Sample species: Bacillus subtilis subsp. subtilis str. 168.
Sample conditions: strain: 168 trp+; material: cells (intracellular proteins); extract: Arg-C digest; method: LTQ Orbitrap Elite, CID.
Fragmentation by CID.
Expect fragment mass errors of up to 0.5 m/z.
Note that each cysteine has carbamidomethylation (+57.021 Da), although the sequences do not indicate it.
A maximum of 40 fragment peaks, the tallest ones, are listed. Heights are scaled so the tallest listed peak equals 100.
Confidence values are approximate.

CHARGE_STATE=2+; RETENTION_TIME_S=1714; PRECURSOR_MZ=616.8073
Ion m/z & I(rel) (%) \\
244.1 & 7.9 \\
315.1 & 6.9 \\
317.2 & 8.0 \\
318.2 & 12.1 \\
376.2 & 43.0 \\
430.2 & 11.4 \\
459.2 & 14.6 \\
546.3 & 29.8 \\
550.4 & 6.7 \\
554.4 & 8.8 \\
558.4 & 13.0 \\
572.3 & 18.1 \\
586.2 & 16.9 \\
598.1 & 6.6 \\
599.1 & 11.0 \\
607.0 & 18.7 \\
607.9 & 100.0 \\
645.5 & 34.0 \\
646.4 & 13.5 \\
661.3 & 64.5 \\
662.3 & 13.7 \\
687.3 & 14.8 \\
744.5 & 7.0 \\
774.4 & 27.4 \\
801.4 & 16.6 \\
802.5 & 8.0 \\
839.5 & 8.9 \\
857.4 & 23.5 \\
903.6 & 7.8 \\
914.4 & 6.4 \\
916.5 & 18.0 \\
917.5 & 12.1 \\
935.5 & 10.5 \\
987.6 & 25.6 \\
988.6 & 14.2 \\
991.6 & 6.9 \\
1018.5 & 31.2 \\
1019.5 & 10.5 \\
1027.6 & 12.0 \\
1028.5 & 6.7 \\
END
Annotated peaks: {"y3": 376.2, "b4": 459.2, "y5": 546.3, "b5": 572.3, "prec-H2O 2+": 607.9, "y6": 661.3, "y6 13C": 662.3, "b6": 687.3, "b7": 744.5, "y7": 774.4, "b8": 857.4, "y8": 903.6, "y9": 1018.5, "y9 13C": 1019.5}
Possible identities: {"LTDEIDGISNR": "high"}
Elemental formula: C50H85N15O21; Precursor error: -3.6 ppm; Explained intensity: 56%; Cleavages seen: 7 of 10; Protein match: Flagellin (hag, P02968); Residues: 119-129; Taxon: Bacillus subtilis; Observed mass: 1231.600 Da; Specificity: one end was not made by the enzyme; Order taken from the database: L1-T2, S9-R11